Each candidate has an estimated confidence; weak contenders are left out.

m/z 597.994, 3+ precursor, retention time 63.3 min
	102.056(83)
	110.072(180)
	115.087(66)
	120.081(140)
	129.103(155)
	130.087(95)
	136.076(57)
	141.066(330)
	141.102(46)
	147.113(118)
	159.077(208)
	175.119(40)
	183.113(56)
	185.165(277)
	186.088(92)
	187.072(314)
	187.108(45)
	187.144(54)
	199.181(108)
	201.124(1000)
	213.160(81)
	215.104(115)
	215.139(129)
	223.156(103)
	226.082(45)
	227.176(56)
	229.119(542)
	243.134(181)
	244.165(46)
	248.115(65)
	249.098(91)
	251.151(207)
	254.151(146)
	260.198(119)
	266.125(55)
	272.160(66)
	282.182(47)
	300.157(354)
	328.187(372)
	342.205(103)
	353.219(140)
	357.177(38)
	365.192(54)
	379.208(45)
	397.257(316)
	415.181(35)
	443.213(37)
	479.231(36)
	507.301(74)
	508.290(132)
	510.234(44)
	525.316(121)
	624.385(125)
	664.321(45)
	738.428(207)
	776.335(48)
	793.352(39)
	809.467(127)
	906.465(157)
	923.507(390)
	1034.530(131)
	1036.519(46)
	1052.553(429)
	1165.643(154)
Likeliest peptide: ADLVDILENANVQHLK
P(correct): 0.99
Runners-up: none in contention
Chemical formula: C78H130N22O26
Matched intensity: 79%
Bond coverage: 12 of 15
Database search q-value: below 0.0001
Protein: Galactokinase (HMPREF9195_01691, A0AA87NRA7)
Order not shown by the fragments: A1-D2, V4-I6
Ion assignments: internal-DL-CO (201.124) | internal-DL (229.119) | y9 (1052.553) | y8 (923.507) | internal-DLV (328.187) | b3 (300.157) | y3 (397.257) | b2 (187.072) | internal-LV-CO (185.165) | a2 (159.077) | internal-HL (251.151) | y6 (738.428) | internal-LE (243.134) | immonium H (110.072) | y1-H2O (129.103) | y10 (1165.643) | y4-NH3 (508.290) | internal-LE-CO (215.139) | y7 (809.467) | y5 (624.385) | y4 (525.316) | y2 (260.198) | y1 (147.113) | internal-VD (215.104) | internal-IL-CO (199.181) | internal-HL-CO (223.156) | internal-DIL (342.205) | y1-NH3 (130.087) | internal-NA (186.088) | immonium E (102.056) | internal-LV (213.160) | y4-H2O (507.301) | a3 (272.160) | internal-IL (227.176) | internal-QH (266.125) | internal-VQH (365.192) | internal-VD-CO (187.108) | internal-QHL (379.208) | internal-LEN (357.177) | internal-DLVD (443.213)

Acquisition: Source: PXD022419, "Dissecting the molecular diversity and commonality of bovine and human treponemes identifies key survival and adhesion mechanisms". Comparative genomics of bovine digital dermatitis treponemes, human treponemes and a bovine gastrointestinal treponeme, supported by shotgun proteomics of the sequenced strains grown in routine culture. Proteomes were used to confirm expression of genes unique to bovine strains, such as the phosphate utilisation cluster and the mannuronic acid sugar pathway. Sample conditions: material: cell pellet. Proteins were subjected to digestion with trypsin. Acquisition was done on Q Exactive.